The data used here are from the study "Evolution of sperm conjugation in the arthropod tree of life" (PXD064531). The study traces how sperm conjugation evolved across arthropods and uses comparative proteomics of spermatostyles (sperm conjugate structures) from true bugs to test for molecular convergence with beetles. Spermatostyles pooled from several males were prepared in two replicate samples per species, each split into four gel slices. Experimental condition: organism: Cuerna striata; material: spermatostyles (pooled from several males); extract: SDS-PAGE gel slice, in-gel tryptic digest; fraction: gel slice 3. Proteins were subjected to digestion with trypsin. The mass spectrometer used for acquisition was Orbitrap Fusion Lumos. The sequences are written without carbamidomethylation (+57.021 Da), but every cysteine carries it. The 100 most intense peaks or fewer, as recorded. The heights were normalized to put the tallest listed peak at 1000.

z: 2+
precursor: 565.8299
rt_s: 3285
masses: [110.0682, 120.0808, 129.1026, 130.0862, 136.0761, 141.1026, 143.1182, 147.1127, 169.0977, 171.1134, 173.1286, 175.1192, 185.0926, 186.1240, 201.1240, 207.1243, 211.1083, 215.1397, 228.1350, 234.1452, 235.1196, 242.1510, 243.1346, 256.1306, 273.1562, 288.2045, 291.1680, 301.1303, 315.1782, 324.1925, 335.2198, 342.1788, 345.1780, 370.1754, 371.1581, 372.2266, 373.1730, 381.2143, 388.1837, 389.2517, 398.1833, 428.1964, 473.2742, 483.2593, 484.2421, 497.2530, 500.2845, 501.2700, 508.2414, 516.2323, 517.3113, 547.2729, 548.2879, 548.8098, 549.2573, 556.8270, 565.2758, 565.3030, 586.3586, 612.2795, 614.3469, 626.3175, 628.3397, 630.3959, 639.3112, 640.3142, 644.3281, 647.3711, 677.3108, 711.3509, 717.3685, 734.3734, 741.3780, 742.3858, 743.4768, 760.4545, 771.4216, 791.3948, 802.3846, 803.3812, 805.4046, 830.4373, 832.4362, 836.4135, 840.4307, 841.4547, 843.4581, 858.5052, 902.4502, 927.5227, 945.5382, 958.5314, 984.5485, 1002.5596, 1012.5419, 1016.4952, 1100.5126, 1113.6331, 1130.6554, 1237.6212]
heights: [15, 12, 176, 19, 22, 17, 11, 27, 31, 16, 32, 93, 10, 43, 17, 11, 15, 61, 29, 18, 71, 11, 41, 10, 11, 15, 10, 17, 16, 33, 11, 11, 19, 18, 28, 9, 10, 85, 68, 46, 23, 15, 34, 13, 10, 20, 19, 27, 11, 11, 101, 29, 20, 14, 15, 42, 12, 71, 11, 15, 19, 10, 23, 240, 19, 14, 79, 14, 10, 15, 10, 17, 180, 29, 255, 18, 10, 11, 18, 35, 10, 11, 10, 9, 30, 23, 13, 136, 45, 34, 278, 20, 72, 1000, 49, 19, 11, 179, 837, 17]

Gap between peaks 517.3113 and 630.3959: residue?
A gap of 113.0846 fits leucine or isoleucine (L/I), residue mass 113.0841.

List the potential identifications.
{"KGSDILQTLR": "confident, 99%"}

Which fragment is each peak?
175.1192 y1, 288.2045 y2, 389.2517 y3, 517.3113 y4, 630.3959 y5, 743.4768 y6, 858.5052 y7, 945.5382 y8, 473.2742 y8++, 1002.5596 y9, 186.1240 b2, 273.1562 b3, 388.1837 b4, 501.2700 b5, 614.3469 b6, 843.4581 b8, 372.2266 y3-NH3, 500.2845 y4-NH3, 927.5227 y8-H2O, 984.5485 y9-H2O, 169.0977 b2-NH3, 256.1306 b3-NH3, 370.1754 b4-H2O, 371.1581 b4-NH3, 483.2593 b5-H2O, 484.2421 b5-NH3, 586.3586 a6, 556.8270 p-H2O++, 1130.6554 p, 215.1397 int. TL, 242.1510 int. LQ, 373.1730 int. GSDI

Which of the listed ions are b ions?
b2, b3, b4, b5, b6 and b8.